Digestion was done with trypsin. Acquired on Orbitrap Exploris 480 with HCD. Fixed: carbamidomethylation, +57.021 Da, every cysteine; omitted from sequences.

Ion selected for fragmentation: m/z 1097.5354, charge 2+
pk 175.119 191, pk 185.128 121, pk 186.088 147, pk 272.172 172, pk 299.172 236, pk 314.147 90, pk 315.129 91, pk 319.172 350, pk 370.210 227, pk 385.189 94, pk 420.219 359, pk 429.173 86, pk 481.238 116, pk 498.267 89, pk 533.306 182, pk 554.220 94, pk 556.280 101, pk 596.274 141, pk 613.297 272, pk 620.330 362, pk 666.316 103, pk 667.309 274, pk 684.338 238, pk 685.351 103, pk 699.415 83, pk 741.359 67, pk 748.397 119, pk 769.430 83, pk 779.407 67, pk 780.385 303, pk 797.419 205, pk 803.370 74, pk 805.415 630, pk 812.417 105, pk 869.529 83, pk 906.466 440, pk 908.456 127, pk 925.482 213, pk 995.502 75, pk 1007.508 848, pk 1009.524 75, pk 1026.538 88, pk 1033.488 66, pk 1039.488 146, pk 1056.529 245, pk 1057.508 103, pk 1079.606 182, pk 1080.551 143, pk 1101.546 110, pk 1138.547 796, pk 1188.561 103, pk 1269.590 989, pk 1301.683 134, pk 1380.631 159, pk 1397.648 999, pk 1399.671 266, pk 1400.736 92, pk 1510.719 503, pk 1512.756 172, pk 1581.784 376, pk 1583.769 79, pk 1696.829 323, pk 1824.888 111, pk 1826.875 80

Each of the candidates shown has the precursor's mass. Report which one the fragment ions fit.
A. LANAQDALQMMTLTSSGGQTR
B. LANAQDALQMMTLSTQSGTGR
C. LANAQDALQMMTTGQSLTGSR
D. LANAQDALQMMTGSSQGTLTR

LANAQDALQMMTTGQSLTGSR (C).

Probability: 0.99
Fragment assignments: 175.119 is y1, 319.172 is y3, 420.219 is y4, 533.306 is y5, 620.330 is y6, 748.397 is y7, 805.415 is y8, 906.466 is y9, 1007.508 is y10, 1138.547 is y11, 1269.590 is y12, 1397.648 is y13, 1510.719 is y14, 1581.784 is y15, 1696.829 is y16, 1824.888 is y17, 185.128 is b2, 299.172 is b3, 370.210 is b4, 498.267 is b5, 613.297 is b6, 684.338 is b7, 797.419 is b8, 925.482 is b9, 1056.529 is b10, 1380.631 is y13-NH3, 481.238 is b5-NH3, 596.274 is b6-NH3, 666.316 is b7-H2O, 667.309 is b7-NH3, 779.407 is b8-H2O, 780.385 is b8-NH3, 908.456 is b9-NH3, 1039.488 is b10-NH3, 186.088 is int(AN), 314.147 is int(NAQ), 315.129 is int(AQD), 429.173 is int(NAQD)